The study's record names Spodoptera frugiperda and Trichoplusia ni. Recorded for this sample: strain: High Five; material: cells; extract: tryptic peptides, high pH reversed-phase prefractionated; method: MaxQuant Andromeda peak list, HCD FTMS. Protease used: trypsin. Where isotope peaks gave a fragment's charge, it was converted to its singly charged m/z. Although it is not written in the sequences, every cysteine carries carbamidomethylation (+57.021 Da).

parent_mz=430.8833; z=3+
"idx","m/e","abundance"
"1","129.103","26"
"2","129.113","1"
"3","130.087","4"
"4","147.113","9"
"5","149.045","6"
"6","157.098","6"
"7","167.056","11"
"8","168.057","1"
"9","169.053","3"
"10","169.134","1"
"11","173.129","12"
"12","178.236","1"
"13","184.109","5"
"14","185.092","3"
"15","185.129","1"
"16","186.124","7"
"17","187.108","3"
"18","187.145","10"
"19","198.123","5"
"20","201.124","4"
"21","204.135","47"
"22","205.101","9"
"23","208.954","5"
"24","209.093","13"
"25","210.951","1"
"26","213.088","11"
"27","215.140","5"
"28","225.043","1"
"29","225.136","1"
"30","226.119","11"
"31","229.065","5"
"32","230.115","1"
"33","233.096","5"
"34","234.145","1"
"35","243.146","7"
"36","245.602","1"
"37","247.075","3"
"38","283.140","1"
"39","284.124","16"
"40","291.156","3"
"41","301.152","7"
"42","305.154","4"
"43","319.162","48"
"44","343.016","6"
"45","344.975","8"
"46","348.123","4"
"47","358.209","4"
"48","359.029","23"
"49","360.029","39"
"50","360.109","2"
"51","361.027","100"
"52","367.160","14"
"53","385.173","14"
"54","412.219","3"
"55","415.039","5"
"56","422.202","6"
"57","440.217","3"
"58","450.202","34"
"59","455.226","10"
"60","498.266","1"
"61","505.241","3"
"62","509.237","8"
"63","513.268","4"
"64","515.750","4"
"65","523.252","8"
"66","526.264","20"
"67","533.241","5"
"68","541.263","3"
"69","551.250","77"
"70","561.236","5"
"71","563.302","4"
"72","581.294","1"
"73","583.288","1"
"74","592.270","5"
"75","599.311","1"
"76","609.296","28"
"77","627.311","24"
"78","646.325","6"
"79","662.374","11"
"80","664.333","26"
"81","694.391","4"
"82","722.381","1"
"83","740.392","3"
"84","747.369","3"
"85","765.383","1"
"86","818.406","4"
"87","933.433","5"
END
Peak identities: 147.113 -> y1 | 204.135 -> y2 | 319.162 -> y3 | 450.202 -> y4 | 551.250 -> y5 | 664.333 -> y6 | 765.383 -> y7 | 243.146 -> b2 | 455.226 -> b4 | 526.264 -> b5 | 627.311 -> b6 | 740.392 -> b7 | 129.103 -> y1-H2O | 130.087 -> y1-NH3 | 186.124 -> y2-H2O | 187.108 -> y2-NH3 | 301.152 -> y3-H2O | 533.241 -> y5-H2O | 646.325 -> y6-H2O | 747.369 -> y7-H2O | 818.406 -> y8-H2O | 933.433 -> y9-H2O | 515.750 -> y10-H2O++ | 225.136 -> b2-H2O | 226.119 -> b2-NH3 | 509.237 -> b5-NH3 | 609.296 -> b6-H2O | 305.154 -> b6-H2O++ | 722.381 -> b7-H2O | 412.219 -> b8-H2O++ | 498.266 -> a5 | 599.311 -> a6 | 185.092 -> internal PD-CO | 187.145 -> internal TL-CO | 205.101 -> internal TM-CO | 213.088 -> internal PD | 215.140 -> internal TL | 233.096 -> internal TM | 247.075 -> internal MD | 284.124 -> internal PDA | 348.123 -> internal TMD | 385.173 -> internal PDAT
Peptide candidates:
* NKPDATLTMDGK (confidence 0.99)
Elemental formula: C53H91N15O20S
Calculated mass: 1289.6286 Da
Error: -0.4 ppm
Matched intensity: 60%
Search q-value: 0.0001
Source protein: Hydroxysteroid dehydrogenase-like protein 2 (LOC113494723, A0A7E5VKX6)
Location: 380-391
Taxon: Trichoplusia ni
Observed mass: 1289.628 Da